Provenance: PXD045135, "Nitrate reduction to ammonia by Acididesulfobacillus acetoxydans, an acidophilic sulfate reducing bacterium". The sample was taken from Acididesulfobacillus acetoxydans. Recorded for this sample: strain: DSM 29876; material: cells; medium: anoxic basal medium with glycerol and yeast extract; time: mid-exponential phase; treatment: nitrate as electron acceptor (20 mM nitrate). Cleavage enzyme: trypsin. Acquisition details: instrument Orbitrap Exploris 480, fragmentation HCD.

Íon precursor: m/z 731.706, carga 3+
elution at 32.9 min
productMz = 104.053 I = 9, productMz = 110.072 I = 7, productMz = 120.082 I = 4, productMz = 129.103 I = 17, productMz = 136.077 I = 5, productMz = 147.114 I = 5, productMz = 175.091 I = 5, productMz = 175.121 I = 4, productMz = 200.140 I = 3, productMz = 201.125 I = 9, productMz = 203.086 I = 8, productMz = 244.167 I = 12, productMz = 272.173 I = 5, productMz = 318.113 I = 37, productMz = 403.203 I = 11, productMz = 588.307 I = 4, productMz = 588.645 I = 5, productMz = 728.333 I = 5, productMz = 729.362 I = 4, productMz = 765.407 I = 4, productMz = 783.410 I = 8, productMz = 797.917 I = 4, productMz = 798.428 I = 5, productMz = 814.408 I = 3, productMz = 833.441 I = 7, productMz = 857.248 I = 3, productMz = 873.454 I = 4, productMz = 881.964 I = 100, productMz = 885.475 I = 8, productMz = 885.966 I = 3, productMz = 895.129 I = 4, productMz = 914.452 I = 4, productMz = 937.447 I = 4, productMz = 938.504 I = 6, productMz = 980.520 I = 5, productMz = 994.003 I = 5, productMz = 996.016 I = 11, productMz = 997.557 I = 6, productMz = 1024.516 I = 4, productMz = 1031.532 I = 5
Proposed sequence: MADIPAGALIREGDSLYASSR 0.90
Chemical formula: C93H153N27O32S | Backbone bonds with an ion: 8 of 20 | Protein: Flagella basal body rod protein (DEACI_0244, A0A8S0WHV4) | Residues: 164-184 | Organism: Acididesulfobacillus acetoxydans | Stretches of unproven order: G7-D14, S15-S20
Fragment ions: 175.121 -> y1, 783.410 -> y7, 797.917 -> y15 2+, 833.441 -> y16 2+, 881.964 -> y17 2+, 938.504 -> y18 2+, 996.016 -> y19 2+, 1031.532 -> y20 2+, 203.086 -> b2, 318.113 -> b3, 937.447 -> y9-H2O, 873.454 -> y17-NH3 2+, 914.452 -> b18-NH3 2+, 175.091 -> a2, 201.125 -> SL internal, 104.053 -> imm M, 136.077 -> imm Y